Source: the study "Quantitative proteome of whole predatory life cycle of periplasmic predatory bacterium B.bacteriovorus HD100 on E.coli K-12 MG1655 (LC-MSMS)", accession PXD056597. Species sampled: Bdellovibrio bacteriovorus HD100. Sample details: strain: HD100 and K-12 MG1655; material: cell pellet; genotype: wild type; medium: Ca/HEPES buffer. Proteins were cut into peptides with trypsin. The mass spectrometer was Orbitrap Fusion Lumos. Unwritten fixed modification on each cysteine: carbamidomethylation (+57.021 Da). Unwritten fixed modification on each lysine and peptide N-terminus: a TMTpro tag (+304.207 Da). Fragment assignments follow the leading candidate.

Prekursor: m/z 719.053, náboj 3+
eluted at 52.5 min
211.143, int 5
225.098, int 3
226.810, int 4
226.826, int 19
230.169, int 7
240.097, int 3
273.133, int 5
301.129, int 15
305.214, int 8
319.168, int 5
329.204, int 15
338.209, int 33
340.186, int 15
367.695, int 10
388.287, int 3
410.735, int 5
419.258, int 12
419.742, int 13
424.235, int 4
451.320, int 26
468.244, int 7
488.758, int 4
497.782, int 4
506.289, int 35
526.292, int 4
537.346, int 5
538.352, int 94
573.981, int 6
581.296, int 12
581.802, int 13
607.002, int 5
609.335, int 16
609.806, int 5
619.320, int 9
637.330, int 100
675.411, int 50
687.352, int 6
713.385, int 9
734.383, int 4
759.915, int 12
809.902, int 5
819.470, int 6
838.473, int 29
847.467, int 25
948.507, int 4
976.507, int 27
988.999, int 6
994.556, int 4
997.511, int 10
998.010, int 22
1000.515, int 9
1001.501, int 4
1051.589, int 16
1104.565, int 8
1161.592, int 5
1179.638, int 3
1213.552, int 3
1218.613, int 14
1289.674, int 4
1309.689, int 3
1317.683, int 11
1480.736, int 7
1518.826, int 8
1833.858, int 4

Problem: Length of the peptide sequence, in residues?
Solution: Residue count: 14.

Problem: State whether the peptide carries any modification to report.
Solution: No modifications to list.

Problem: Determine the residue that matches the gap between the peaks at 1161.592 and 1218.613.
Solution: A difference of 57.021 is observed; it matches glycine (G), residue mass 57.021.

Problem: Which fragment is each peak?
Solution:
451.320  y1+ +K
538.352  y2+ +S
675.411  y3+ +H
338.209  y3++
838.473  y4+ +Y
419.742  y4++
994.556  y6+ +GV
497.782  y6++
1051.589  y7+ +G
526.292  y7++
1179.638  y8+ +Q
1518.826  y11+ +PLE
759.915  y11++
419.258  b1+ +N
506.289  b2+ +S
637.330  b3+ +M
734.383  b4+ +P
847.467  b5+ +L
976.507  b6+ +E
1104.565  b7+ +Q
1161.592  b8+ +G
1218.613  b9+ +G
1317.683  b10+ +V
1480.736  b11+ +Y
329.204  y3-H2O++
410.735  y4-H2O++
619.320  b3-H2O+
609.335  a3+
819.470  a5+
713.385  precursor-NH3+++
211.143  internal PL
225.098  internal HS
273.133  internal YH-CO
301.129  internal YH
340.186  internal PLE
468.244  internal PLEQ
305.214  cleaved tag

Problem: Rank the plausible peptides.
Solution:
- NSMPLEQGGVYHSK	99%

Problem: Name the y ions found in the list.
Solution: y1, y2, y3, y4, y6, y7, y8 and y11.

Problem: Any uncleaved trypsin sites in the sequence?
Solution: No.